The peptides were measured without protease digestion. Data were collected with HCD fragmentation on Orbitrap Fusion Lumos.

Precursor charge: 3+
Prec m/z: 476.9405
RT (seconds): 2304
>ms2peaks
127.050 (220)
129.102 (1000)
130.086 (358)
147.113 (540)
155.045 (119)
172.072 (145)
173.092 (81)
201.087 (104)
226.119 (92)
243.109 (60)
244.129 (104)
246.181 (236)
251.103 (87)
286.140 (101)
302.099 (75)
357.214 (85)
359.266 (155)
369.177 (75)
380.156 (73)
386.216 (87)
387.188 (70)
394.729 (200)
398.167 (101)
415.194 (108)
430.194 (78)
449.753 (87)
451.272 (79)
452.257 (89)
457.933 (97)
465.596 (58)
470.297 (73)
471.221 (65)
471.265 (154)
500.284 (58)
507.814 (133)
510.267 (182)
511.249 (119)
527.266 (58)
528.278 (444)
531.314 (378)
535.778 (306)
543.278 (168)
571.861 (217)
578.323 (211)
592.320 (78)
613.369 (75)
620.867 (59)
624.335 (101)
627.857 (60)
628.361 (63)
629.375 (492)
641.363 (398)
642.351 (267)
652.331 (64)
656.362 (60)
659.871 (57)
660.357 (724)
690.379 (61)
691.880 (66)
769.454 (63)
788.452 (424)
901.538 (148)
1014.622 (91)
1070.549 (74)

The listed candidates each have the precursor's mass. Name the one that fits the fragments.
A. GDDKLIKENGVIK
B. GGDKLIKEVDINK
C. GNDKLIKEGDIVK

C, namely GNDKLIKEGDIVK.

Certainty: almost certain, 99%
Annotation: 147.113: y1; 246.181: y2; 359.266: y3; 531.314: y5; 660.357: y6; 788.452: y7; 394.729: y7(2+); 901.538: y8; 451.272: y8(2+); 1014.622: y9; 507.814: y9(2+); 571.861: y10(2+); 629.375: y11(2+); 457.933: y12(3+); 172.072: b2; 415.194: b4; 528.278: b5; 641.363: b6; 769.454: b7; 449.753: b8(2+); 1070.549: b10; 535.778: b10(2+); 592.320: b11(2+); 129.102: y1-H2O; 130.086: y1-NH3; 642.351: y6-H2O; 386.216: y7-NH3(2+); 620.867: y11-NH3(2+); 155.045: b2-NH3; 398.167: b4-NH3; 510.267: b5-H2O; 511.249: b5-NH3; 624.335: b6-NH3; 527.266: b10-NH3(2+); 500.284: a5; 613.369: a6; 471.265: precursor-NH3(3+); 244.129: int DK; 286.140: int GDI; 302.099: int EGD; 357.214: int DKL; 430.194: int KEGD; 470.297: int DKLI